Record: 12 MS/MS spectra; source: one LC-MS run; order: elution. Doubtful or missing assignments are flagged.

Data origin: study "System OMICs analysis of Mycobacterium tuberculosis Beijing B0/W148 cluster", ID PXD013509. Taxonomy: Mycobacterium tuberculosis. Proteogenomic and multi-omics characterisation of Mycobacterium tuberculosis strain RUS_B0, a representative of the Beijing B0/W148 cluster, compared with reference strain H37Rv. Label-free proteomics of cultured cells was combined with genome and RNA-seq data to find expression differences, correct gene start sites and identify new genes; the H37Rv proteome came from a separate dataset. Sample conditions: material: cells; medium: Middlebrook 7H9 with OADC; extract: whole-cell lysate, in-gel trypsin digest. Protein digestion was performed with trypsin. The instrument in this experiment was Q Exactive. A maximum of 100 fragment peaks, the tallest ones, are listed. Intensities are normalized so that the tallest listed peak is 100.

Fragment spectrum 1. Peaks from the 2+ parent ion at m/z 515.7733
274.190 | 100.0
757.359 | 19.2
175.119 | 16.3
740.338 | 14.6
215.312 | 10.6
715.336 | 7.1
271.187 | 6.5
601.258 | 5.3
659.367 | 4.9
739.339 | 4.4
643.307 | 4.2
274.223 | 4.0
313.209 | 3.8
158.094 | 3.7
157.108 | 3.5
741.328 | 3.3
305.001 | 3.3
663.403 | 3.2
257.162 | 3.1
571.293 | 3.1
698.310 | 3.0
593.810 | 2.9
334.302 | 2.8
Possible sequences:
* RREEADVR, almost certain, 99%
Mass error: +0.5 ppm | Backbone bonds with an ion: 4 of 7 | Protein match: Chaperone protein DnaK (dnaK, P9WMJ9) | Protein positions: 503-510
Interpreted peaks:
| m/z | ion |
|---|---|
| 157.108 | y1-H2O |
| 158.094 | y1-NH3 |
| 175.119 | y1 |
| 257.162 | y2-NH3 |
| 274.190 | y2 |
| 313.209 | b2 |
| 571.293 | b4 |
| 739.339 | b6-H2O |
| 740.338 | b6-NH3 |
| 757.359 | b6 |

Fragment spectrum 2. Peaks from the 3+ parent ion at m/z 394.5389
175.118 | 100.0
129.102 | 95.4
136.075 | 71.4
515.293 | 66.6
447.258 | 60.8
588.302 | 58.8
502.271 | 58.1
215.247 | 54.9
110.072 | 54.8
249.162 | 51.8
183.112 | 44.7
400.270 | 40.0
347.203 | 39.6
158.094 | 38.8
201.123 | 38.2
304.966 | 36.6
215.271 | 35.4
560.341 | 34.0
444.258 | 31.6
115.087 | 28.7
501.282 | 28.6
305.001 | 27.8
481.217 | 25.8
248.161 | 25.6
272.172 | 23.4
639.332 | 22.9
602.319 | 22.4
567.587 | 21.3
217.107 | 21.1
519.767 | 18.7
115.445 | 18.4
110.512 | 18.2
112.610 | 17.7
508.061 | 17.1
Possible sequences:
* TGHQGISGPATR, almost certain, 99%
Mass error: -0.0 ppm | Backbone bonds with an ion: 6 of 11 | Protein match: Cystathionine gamma-synthase (metB, P9WGB7) | Protein positions: 6-17
Interpreted peaks:
| m/z | ion |
|---|---|
| 110.072 | H immonium |
| 158.094 | y1-NH3 |
| 175.118 | y1 |
| 347.203 | y3 |
| 444.258 | y4 |
| 481.217 | b5 |
| 501.282 | y5 |
| 588.302 | y6 |

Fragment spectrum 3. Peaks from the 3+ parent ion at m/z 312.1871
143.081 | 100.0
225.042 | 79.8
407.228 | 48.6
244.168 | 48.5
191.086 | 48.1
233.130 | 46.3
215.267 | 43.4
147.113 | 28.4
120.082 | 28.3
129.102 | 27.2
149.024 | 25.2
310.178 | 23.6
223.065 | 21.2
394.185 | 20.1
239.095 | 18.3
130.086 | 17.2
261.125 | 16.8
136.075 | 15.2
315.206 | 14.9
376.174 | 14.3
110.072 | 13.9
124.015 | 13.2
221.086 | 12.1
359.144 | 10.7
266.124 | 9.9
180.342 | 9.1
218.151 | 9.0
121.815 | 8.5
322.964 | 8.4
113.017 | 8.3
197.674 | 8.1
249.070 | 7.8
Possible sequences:
* HQQILAPK, almost certain, 99%
Mass error: -0.1 ppm | Backbone bonds with an ion: 5 of 7 | Protein match: Aspartate aminotransferase (Rv3722c, O69689) | Protein positions: 314-321
Interpreted peaks:
| m/z | ion |
|---|---|
| 110.072 | H immonium |
| 129.102 | y1-H2O |
| 130.086 | y1-NH3 |
| 147.113 | y1 |
| 244.168 | y2 |
| 266.124 | b2 |
| 315.206 | y3 |
| 376.174 | b3-H2O |
| 394.185 | b3 |

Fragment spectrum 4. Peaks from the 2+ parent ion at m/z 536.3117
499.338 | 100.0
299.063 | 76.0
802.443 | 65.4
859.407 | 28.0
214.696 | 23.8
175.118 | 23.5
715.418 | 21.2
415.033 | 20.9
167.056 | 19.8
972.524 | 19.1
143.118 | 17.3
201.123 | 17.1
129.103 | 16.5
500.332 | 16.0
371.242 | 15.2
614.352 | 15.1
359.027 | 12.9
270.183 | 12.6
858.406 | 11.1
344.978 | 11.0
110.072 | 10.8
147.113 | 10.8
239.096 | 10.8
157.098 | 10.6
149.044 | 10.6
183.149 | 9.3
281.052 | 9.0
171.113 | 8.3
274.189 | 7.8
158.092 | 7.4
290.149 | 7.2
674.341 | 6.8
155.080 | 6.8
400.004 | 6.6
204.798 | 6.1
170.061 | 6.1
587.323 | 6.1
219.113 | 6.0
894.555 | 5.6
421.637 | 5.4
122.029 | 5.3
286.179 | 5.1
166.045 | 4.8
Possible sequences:
* VGISTDPVRK, almost certain, 99%
Mass error: +0.4 ppm | Backbone bonds with an ion: 5 of 9 | Protein match: Putative peroxiredoxin Rv1608c (bcpB, P9WID9) | Protein positions: 66-75
Interpreted peaks:
| m/z | ion |
|---|---|
| 129.103 | a2 |
| 147.113 | y1 |
| 157.098 | b2 |
| 270.183 | b3 |
| 499.338 | y4 |
| 715.418 | y6 |
| 802.443 | y7 |

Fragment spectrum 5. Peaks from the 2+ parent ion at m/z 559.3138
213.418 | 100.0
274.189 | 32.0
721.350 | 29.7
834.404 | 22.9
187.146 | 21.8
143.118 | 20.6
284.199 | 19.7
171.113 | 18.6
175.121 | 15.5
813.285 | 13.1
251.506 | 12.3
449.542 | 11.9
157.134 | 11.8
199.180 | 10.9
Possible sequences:
* AVLLAASESTR, highly likely, 90%
Mass error: -0.8 ppm | Backbone bonds with an ion: 4 of 10 | Protein match: NAD(P) transhydrogenase subunit alpha part 1 (pntAa, A0A045IRA9) | Protein positions: 146-156
Interpreted peaks:
| m/z | ion |
|---|---|
| 143.118 | a2 |
| 171.113 | b2 |
| 175.121 | y1 |
| 284.199 | b3 |
| 721.350 | y7 |

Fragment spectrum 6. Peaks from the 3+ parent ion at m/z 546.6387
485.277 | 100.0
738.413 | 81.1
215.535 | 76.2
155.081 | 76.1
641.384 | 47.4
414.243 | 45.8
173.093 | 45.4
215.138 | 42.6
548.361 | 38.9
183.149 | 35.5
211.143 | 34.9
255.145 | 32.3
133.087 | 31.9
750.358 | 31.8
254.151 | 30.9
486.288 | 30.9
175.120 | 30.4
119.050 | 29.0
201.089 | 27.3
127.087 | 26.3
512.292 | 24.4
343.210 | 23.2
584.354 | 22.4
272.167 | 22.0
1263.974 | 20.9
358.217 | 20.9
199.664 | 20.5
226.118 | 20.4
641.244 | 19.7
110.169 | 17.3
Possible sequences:
* AEPIFATVAPGVAAAPR, almost certain, 99%
Mass error: +0.4 ppm | Backbone bonds with an ion: 9 of 16 | Protein match: Probable 6-phosphogluconate dehydrogenase,decarboxylating Gnd2 (gnd2, O06574) | Protein positions: 146-162
Interpreted peaks:
| m/z | ion |
|---|---|
| 127.087 | int(PG-CO) |
| 155.081 | int(PG) |
| 173.093 | a2 |
| 175.120 | y1 |
| 183.149 | int(PI-CO) |
| 201.089 | b2 |
| 211.143 | int(PI) |
| 226.118 | int(APG) |
| 254.151 | int(PGV) |
| 255.145 | y2-NH3 |
| 272.167 | y2 |
| 343.210 | y3 |
| 414.243 | y4 |
| 485.277 | y5 |
| 584.354 | y6 |
| 641.384 | y7 |
| 738.413 | y8 |

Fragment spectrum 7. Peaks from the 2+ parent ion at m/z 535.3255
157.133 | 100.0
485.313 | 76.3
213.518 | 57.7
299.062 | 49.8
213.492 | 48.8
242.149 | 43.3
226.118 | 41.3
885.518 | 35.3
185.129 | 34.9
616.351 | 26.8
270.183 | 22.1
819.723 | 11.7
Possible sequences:
* AIGLVMPQLK, highly likely, 90%
Mass error: -0.1 ppm | Backbone bonds with an ion: 4 of 9 | Protein match: Glyceraldehyde-3-phosphate dehydrogenase (gap, P9WN83) | Protein positions: 221-230
Interpreted peaks:
| m/z | ion |
|---|---|
| 157.133 | a2 |
| 185.129 | b2 |
| 226.118 | int(PQ) |
| 242.149 | b3 |
| 270.183 | int(GLV) |
| 485.313 | y4 |
| 616.351 | y5 |
| 885.518 | y8 |

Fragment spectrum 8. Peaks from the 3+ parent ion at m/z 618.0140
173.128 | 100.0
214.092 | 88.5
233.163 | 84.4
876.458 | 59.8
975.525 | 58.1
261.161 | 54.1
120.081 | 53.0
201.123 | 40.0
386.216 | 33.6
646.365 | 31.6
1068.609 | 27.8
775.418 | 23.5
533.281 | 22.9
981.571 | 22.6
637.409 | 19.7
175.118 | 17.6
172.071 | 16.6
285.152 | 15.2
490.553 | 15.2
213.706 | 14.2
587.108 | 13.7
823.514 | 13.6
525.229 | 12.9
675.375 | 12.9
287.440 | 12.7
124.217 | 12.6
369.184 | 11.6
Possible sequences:
* SLGEIGNLSSASVLHVLR, highly likely, 90%
Mass error: -0.7 ppm | Backbone bonds with an ion: 6 of 17 | Protein match: Polyketide synthase-like Pks10 (pks10, P9WPF5) | Protein positions: 304-321
Interpreted peaks:
| m/z | ion |
|---|---|
| 173.128 | a2 |
| 175.118 | y1 |
| 201.123 | b2 |
| 285.152 | int(IGN) |
| 637.409 | y5 |
| 823.514 | y7 |
| 981.571 | y9 |
| 1068.609 | y10 |

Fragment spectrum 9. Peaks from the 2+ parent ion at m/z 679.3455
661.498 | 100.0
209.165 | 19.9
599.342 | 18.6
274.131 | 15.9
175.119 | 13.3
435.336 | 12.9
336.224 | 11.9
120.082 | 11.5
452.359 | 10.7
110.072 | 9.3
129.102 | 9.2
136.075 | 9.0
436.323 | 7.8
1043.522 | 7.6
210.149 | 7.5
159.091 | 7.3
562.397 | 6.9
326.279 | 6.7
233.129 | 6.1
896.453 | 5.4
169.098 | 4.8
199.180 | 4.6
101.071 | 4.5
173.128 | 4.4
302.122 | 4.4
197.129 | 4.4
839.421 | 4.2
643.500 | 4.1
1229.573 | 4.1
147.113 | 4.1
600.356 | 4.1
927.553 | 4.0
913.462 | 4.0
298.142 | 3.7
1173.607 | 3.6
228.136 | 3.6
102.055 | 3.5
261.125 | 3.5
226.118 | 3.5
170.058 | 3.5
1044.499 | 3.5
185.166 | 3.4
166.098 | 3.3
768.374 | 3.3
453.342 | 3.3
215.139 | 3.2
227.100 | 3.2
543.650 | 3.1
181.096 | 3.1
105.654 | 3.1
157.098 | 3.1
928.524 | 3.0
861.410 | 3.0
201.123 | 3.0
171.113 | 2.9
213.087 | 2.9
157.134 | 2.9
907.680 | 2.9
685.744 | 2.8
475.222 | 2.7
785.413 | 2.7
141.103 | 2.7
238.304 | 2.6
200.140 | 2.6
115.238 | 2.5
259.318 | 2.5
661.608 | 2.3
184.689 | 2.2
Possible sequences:
* KWFQLYMWR, highly likely, 90%
Mass error: -2.7 ppm | Backbone bonds with an ion: 5 of 8 | Protein match: Putative L-lactate dehydrogenase (lldD, P9WND5) | Protein positions: 156-164
Interpreted peaks:
| m/z | ion |
|---|---|
| 101.071 | Q immonium |
| 120.082 | F immonium |
| 136.075 | Y immonium |
| 159.091 | W immonium |
| 175.119 | y1 |
| 768.374 | y5 |
| 896.453 | y6 |
| 1043.522 | y7 |
| 1229.573 | y8 |

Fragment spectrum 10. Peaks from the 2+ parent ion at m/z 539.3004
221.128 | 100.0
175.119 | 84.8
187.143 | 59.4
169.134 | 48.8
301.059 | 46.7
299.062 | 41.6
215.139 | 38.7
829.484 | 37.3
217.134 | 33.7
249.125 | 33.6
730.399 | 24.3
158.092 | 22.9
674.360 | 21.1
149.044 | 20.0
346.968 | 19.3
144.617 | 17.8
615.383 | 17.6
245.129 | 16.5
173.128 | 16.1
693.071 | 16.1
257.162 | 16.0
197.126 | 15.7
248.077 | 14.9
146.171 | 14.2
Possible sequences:
* TFVDDLLVR, almost certain, 99%
Mass error: -0.3 ppm | Backbone bonds with an ion: 4 of 8 | Protein match: Putative monooxygenase Rv1533 (Rv1533, O06179) | Protein positions: 96-104
Interpreted peaks:
| m/z | ion |
|---|---|
| 158.092 | y1-NH3 |
| 175.119 | y1 |
| 221.128 | a2 |
| 249.125 | b2 |
| 257.162 | y2-NH3 |
| 615.383 | y5 |
| 730.399 | y6 |
| 829.484 | y7 |

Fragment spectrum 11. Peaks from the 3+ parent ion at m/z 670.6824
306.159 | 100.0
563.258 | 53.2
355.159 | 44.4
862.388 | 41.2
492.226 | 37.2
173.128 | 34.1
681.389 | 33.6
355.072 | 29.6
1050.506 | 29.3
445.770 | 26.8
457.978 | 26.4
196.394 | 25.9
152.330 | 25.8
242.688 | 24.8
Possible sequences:
* LPQVAATPEQIDALAADMR, about even, 60%
Interpreted peaks:
| m/z | ion |
|---|---|
| 306.159 | y2 |
| 355.159 | int(PEQ) |
| 492.226 | y4 |
| 563.258 | y5 |
| 681.389 | b7 |

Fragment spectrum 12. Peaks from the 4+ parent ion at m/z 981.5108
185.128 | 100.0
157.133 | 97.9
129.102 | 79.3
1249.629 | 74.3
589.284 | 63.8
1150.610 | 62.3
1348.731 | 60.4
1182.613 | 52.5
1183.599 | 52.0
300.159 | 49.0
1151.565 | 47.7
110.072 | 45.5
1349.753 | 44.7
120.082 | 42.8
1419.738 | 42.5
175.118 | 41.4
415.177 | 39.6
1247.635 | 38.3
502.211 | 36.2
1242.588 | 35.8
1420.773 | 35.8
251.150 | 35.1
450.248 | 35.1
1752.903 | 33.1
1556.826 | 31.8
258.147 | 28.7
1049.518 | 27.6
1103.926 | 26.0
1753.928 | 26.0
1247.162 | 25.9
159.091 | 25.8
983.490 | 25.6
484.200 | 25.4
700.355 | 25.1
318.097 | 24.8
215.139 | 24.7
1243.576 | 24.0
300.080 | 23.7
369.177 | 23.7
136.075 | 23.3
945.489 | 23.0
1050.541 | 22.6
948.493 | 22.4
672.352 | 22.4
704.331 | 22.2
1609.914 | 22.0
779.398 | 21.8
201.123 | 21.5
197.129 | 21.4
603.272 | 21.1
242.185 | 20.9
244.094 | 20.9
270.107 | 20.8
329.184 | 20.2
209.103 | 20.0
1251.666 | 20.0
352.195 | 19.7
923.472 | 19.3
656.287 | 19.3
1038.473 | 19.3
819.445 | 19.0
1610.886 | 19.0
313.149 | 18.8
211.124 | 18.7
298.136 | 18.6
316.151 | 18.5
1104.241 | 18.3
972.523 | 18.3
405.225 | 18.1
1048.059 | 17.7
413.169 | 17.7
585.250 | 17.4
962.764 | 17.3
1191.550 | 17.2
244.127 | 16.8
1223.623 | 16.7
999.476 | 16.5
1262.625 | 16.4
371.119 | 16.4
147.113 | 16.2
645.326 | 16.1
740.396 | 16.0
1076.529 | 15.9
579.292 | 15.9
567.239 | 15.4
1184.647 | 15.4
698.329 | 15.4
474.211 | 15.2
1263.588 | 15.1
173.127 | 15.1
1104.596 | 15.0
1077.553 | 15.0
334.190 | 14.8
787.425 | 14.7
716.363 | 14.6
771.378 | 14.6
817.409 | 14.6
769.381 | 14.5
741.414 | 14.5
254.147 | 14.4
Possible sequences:
* LADDSLTAAMDTLLKPGDVATAPVHAVVTTEQQLFQR, highly likely, 90%
Mass error: -0.1 ppm | Backbone bonds with an ion: 16 of 36 | Protein match: Uncharacterized protein Rv1836c (Rv1836c, P9WLQ9) | Protein positions: 343-379
Interpreted peaks:
| m/z | ion |
|---|---|
| 110.072 | H immonium |
| 120.082 | F immonium |
| 157.133 | a2 |
| 175.118 | y1 |
| 185.128 | b2 |
| 244.127 | int(TAA) |
| 270.107 | int(PGD) |
| 298.136 | int(DSL-H2O) |
| 300.159 | b3 |
| 316.151 | int(DSL) |
| 369.177 | int(PGDV) |
| 405.225 | int(APVH) |
| 415.177 | b4 |
| 450.248 | y3 |
| 484.200 | b5-H2O |
| 502.211 | b5 |
| 698.329 | b7-H2O |
| 769.381 | b8-H2O |
| 819.445 | y6 |
| 948.493 | y7 |
| 1048.059 | y19²⁺ |
| 1049.518 | y8 |
| 1050.541 | b21²⁺ |
| 1077.553 | b22-NH3²⁺ |
| 1182.613 | y22²⁺ |
| 1249.629 | y10 |
| 1348.731 | y11 |
| 1419.738 | y12 |
| 1556.826 | y13 |